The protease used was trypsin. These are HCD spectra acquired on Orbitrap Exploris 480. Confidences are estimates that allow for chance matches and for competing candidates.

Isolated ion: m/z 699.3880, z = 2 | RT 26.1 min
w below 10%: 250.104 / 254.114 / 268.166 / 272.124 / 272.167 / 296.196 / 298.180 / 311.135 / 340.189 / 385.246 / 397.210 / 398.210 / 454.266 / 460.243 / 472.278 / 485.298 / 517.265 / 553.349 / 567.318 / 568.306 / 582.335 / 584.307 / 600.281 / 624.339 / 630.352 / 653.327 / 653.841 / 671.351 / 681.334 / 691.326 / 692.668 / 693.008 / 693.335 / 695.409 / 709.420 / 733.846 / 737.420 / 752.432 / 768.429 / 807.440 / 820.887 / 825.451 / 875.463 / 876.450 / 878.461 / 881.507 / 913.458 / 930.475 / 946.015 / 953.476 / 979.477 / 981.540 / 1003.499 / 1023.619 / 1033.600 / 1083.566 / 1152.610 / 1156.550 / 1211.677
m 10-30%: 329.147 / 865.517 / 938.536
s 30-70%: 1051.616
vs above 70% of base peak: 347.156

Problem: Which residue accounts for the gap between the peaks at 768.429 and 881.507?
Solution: The residue matching the gap of 113.078 is leucine or isoleucine (L/I), residue mass 113.084.

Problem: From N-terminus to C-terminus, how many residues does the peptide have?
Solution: Its length is 15 residues.

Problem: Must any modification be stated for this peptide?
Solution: None.

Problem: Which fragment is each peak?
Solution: 250.104 is y3; 347.156 is y4; 460.243 is y5; 517.265 is y6; 630.352 is y7; 1083.566 is y12; 1211.677 is y13; 584.307 is b6; 768.429 is b8; 881.507 is b9; 938.536 is b10; 1051.616 is b11; 329.147 is y4-18; 298.180 is b3-17; 1033.600 is b11-18; 1023.619 is a11; 254.114 is int(PSS-18); 268.166 is int(GLP); 272.124 is int(PSS); 567.318 is int(PGDALI)

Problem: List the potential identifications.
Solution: SVKPGDALIGLPSSG - 0.99